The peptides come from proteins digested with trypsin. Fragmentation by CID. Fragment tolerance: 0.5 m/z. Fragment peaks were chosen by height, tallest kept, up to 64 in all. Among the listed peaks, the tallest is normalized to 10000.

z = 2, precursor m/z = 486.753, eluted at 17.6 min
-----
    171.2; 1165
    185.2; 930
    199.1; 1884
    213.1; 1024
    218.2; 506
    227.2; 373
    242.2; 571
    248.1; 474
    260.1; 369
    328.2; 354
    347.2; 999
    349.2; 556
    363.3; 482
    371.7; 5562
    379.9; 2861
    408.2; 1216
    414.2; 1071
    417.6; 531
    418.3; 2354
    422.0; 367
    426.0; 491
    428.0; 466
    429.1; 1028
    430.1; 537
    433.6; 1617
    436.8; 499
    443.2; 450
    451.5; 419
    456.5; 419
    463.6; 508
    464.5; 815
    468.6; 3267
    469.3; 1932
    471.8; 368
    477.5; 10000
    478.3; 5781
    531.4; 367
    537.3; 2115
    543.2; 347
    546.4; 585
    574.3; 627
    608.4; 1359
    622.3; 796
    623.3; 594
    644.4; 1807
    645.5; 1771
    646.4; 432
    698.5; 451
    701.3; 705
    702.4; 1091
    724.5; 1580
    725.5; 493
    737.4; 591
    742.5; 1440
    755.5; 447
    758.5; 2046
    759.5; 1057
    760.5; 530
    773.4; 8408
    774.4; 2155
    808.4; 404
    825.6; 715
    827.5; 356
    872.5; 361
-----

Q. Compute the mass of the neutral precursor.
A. Evaluating 2 × (m/z − 1.00728) gives 971.491 Da.

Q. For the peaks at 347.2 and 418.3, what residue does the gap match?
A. Between the peaks lies a gap of 71.1, matching alanine (A), for which the residue mass is 71.0.

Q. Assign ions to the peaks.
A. 213.1 [b2-H2O], 218.2 [y2], 328.2 [b3], 347.2 [y3], 371.7 [y7^2], 418.3 [y4], 477.5 [parent-H2O^2], 531.4 [y5], 537.3 [b5-H2O], 608.4 [b6-H2O], 724.5 [y7-H2O], 737.4 [b7-H2O], 742.5 [y7], 755.5 [b7], 808.4 [b8-H2O], 825.6 [y8-H2O]

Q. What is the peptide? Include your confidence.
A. ETPNLAEAK (0.99)

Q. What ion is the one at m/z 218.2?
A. The ion observed at m/z 218.2 is y2. It represents the last 2 residues (AK), charge 1+.

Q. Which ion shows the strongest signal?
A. The signal at m/z 477.5 is annotated parent-H2O^2: the whole peptide after loss of water.

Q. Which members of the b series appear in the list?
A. b3 and b7.

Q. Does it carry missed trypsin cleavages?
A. Zero missed sites.